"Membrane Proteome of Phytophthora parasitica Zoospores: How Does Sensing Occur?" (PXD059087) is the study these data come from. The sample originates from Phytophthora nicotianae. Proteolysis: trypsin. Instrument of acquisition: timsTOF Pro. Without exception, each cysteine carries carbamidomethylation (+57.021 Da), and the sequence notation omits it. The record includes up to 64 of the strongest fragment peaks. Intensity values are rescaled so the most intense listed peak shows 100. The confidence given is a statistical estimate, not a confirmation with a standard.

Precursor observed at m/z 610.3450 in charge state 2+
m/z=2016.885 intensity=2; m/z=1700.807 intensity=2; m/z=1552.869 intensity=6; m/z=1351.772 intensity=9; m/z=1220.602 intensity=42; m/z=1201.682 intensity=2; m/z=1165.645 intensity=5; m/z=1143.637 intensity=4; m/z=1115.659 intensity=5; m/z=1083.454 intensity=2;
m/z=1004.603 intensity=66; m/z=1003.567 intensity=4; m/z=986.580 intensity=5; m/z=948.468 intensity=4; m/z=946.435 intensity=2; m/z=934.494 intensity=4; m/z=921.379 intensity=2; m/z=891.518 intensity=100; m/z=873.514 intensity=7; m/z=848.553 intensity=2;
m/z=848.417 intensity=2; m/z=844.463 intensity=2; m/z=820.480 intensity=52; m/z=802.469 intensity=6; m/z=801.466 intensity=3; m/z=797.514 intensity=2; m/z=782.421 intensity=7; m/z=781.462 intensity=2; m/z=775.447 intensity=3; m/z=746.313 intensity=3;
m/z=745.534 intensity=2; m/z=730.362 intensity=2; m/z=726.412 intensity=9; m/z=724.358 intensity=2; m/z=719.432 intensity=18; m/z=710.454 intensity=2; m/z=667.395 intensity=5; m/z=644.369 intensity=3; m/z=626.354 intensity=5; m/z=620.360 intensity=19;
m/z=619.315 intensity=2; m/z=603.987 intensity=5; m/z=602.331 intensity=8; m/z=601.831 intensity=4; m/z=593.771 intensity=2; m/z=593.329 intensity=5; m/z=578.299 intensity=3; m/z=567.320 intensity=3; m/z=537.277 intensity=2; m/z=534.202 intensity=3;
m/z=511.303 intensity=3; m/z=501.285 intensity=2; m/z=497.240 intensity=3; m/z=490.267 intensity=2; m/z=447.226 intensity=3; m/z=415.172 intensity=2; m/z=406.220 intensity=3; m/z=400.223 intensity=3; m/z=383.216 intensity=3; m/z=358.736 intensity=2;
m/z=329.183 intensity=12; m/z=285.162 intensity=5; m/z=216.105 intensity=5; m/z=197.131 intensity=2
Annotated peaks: 329.183 = b3, 400.223 = b4, 601.831 = prec-NH3^2+, 620.360 = y6, 719.432 = y7, 802.469 = y8-H2O, 820.480 = y8, 873.514 = y9-H2O, 891.518 = y9, 1004.603 = y10
Call: SQIATVTLSATK, high
Mods: none
Theoretical neutral mass: 1218.6820 Da
Matched intensity: 56%
Observed mass: 1218.675 Da
Residues the ladder does not order: S1-Q2, T7-K12